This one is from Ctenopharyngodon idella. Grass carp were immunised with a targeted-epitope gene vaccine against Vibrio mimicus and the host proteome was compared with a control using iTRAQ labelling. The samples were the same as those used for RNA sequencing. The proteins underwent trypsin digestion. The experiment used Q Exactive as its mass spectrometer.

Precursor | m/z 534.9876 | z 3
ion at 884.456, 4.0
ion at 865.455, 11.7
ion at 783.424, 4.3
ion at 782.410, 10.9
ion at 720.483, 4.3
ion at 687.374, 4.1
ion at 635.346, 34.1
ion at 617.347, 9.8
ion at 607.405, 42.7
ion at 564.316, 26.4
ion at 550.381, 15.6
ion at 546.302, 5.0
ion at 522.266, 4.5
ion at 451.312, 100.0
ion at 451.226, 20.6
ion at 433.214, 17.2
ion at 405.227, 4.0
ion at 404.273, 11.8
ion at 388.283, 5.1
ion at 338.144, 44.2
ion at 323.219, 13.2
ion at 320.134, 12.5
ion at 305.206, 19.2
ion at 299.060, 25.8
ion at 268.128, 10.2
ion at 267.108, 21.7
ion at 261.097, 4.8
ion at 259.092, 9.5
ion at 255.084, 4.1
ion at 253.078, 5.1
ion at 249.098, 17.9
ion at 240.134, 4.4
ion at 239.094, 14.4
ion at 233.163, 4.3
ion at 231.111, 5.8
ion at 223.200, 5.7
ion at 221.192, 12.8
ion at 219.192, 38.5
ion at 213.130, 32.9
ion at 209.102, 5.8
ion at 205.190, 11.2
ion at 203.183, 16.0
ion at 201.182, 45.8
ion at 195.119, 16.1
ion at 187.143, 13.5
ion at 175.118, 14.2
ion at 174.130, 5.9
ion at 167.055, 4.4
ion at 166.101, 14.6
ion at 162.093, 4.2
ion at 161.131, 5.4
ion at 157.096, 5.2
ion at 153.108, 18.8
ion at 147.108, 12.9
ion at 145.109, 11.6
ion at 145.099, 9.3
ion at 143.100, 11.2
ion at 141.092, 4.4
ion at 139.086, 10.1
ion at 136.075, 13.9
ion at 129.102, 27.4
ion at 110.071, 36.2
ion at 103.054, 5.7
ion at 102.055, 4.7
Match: EHALLAFTLGVK(+304.21) [99%]
PTMs: an iTRAQ 8-plex tag on K12 | Calculated monoisotopic mass: 1601.9448 Da | Backbone bonds with an ion: 10 of 11 | Protein's organism: Ctenopharyngodon idella
Labelled peaks:
m/z 102.06: a_1
m/z 110.07: imm. H
m/z 129.10: int. GV-CO
m/z 157.10: int. GV
m/z 209.10: int. HA
m/z 249.10: b_2-H2O
m/z 267.11: b_2
m/z 320.13: b_3-H2O
m/z 338.14: b_3
m/z 433.21: b_4-H2O
m/z 451.23: b_4
m/z 451.31: y_1
m/z 546.30: b_5-H2O
m/z 550.38: y_2
m/z 564.32: b_5
m/z 607.41: y_3
m/z 617.35: b_6-H2O
m/z 635.35: b_6
m/z 720.48: y_4
m/z 782.41: b_7
m/z 865.46: b_8-H2O